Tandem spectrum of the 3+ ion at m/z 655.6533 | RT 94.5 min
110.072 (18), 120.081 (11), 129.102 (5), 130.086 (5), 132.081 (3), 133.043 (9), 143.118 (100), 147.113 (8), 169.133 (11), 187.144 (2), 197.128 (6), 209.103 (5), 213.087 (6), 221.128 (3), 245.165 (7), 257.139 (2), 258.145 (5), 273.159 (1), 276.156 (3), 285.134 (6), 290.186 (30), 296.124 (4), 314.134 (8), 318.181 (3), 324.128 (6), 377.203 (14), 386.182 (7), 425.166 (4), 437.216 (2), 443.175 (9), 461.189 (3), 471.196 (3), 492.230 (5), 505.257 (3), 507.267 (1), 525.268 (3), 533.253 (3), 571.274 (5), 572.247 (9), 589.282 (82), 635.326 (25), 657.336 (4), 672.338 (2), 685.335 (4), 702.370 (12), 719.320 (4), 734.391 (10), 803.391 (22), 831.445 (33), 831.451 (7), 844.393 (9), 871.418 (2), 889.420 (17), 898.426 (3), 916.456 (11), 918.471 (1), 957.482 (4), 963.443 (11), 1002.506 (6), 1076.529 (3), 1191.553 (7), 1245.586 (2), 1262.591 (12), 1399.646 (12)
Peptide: [+57.0215]-LFTFHADIC[+57.0215]TLPDTEK - moderate
Neutral mass: 1963.938 Da
Explained peaks: 143.12 a1 | 589.28 y5 | 290.19 a2 | 110.07 imm(H) | 889.42 b7 | 377.20 y3 | 1399.65 y12 | 702.37 y6 | 1262.59 y11 | 120.08 imm(F) | 963.44 y8 | 133.04 imm(C(cam)) | 443.18 internal PDTE | 147.11 y1 | 314.13 internal PDT | 386.18 internal TFH | 1191.55 y10 | 324.13 internal HAD | 213.09 internal PD | 285.13 internal FH | 1002.51 b8 | 571.27 y5-H2O | 492.23 y4 | 209.10 internal HA | 258.15 y2-H2O | 130.09 y1-NH3 | 129.10 y1-H2O | 296.12 internal PDT-H2O | 1076.53 y9 | 471.20 internal FHAD | 276.16 y2 | 318.18 b2 | 533.25 internal FTFH | 257.14 internal FH-CO | 437.22 internal HADI

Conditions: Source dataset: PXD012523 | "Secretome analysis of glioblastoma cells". Origin (species): Homo sapiens. Proteins were proteolysed with trypsin. For these measurements the instrument was Q Exactive.